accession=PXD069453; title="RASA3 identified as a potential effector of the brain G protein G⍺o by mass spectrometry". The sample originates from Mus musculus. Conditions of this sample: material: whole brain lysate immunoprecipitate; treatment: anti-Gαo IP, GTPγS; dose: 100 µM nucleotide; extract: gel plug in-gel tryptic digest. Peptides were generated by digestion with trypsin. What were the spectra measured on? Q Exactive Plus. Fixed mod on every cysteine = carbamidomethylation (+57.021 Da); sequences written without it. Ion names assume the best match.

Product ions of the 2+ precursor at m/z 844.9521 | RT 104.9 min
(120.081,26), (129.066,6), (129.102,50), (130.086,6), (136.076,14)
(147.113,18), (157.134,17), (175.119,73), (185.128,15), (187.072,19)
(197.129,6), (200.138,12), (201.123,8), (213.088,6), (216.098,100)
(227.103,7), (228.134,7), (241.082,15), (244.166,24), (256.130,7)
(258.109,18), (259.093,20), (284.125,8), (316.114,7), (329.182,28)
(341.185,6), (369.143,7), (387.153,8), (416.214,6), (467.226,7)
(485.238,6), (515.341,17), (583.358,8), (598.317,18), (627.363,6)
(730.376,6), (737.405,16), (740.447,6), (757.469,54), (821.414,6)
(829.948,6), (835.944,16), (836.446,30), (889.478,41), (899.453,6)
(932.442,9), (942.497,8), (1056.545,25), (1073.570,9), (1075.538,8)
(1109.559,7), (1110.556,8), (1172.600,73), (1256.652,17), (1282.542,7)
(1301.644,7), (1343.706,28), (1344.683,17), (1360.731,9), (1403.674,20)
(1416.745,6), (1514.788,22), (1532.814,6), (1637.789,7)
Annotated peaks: internal-AL-CO 157.134 | y1 175.119 | internal-AL 185.128 | internal-IN-CO 200.138 | internal-IS 201.123 | b2 216.098 | internal-IN 228.134 | b3 329.182 | b4 416.214 | b5-H2O 485.238 | y4 515.341 | b6-H2O 598.317 | y5-NH3 627.363 | b7 730.376 | y13++ 737.405 | y6-NH3 740.447 | y6 757.469 | p-H2O++ 835.944 | p-H2O++ M+1 836.446 | y8-NH3 942.497 | y9-NH3 1056.545 | y9 1073.570 | y11-NH3 1256.652 | y12 1360.731 | b14 1514.788
Top candidate: SQISSINSDIEALRR
Estimated confidence: confident
PTMs: none
Molecular formula: C69H121N23O26
Observed mass: 1687.890 Da
Stretches of unproven order: S1-Q2, S5-I6, S8-D9, I10-E11, A12-R14
Apparently also in the isolation window: AGEEEPGEPFEIVER, 2+, precursor 844.39. Ions: b2 129.066 | b3 258.109 | b4 387.153 | y7 889.478 | y9 1075.538 | y10 1172.600 | y11 1301.644